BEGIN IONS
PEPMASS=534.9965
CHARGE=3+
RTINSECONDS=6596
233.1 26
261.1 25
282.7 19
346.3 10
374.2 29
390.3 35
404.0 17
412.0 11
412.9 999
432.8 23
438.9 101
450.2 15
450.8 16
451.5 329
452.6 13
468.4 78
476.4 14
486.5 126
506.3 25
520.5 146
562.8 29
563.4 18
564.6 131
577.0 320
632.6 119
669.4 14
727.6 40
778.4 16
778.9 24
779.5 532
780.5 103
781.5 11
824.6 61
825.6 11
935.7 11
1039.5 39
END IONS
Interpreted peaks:
ion	m/z
y1	451.5
y2	564.6
y3	727.6
y4	824.6
y4^2	412.9
y5^2	486.5
b3	632.6
b4	779.5
b4^2	390.3
b5^2	438.9
b6	1039.5
b6^2	520.5
b7^2	577.0
y1 iso1	452.6
b4 iso1	780.5
y4 iso1	825.6
Call: [+304.2071]-DVLFPYIK[+304.2071]
Reliability: 0.99
Modifications: a TMTpro tag on the N-terminus and a TMTpro tag on K8
Chemical formula: C66[13C]14H125N11[15N]4O18
Mass error: -0.1 ppm
Intensity explained: 88%
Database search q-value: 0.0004
Protein: Enolase-phosphatase E1 (Enoph1, Q8BGB7)
Neutral mass: 1601.968 Da

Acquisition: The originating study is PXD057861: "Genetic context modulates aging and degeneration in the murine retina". The sample was obtained from Mus musculus. Proteins were cut into peptides with trypsin. Run on Orbitrap Eclipse, fragmented with CID. Fragments were measured at unit resolution, so match them within 0.5 m/z.